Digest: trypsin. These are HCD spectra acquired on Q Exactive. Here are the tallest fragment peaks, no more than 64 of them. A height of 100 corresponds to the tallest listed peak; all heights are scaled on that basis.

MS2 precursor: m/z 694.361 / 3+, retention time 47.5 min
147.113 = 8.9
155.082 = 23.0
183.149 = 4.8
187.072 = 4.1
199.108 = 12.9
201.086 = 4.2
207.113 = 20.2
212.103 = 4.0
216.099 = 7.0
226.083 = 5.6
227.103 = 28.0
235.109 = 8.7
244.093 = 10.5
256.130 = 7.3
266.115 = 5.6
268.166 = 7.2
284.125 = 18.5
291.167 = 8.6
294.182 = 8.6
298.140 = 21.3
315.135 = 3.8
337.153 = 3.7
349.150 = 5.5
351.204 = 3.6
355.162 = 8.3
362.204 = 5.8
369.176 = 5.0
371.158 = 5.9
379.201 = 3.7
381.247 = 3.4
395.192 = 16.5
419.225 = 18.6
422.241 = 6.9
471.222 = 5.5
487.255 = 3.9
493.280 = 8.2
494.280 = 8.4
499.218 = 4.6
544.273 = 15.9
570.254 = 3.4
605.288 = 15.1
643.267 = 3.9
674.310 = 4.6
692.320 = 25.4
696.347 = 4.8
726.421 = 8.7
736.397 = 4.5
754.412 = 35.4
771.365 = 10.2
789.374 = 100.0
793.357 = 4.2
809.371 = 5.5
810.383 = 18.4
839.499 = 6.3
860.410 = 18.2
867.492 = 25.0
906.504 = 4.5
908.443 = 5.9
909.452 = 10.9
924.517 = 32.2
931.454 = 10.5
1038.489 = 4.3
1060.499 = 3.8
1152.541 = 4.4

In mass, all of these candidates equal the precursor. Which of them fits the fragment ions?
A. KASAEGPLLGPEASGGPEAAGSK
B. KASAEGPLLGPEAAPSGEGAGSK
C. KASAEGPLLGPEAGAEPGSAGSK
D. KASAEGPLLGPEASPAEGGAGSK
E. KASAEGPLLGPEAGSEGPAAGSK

Option B.

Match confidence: high, 99%
Peak identities:
* 147.113 = y(1)
* 155.082 = int. GP
* 187.072 = int. EG
* 199.108 = int. PE-CO
* 201.086 = int. AE
* 216.099 = int. AGS
* 226.083 = int. GEG-H2O
* 227.103 = int. PE
* 244.093 = int. GEG
* 256.130 = int. APS
* 266.115 = int. EGP-H2O
* 268.166 = int. GPL
* 284.125 = int. EGP
* 291.167 = y(3)
* 298.140 = int. PEA
* 355.162 = int. AEGP
* 362.204 = y(4)
* 369.176 = int. PEAA
* 371.158 = int. PSGE
* 381.247 = int. GPLL
* 395.192 = y(9)²⁺
* 419.225 = y(5)
* 487.255 = b(5)
* 499.218 = int. PSGEGA
* 544.273 = b(6)
* 605.288 = y(7)
* 674.310 = y(8)-H2O
* 692.320 = y(8)
* 726.421 = a(8)
* 736.397 = b(8)-H2O
* 754.412 = b(8)
* 771.365 = y(9)-H2O
* 789.374 = y(9)
* 839.499 = a(9)
* 860.410 = y(10)
* 867.492 = b(9)
* 906.504 = b(10)-H2O
* 924.517 = b(10)
* 931.454 = y(11)
* 1060.499 = y(12)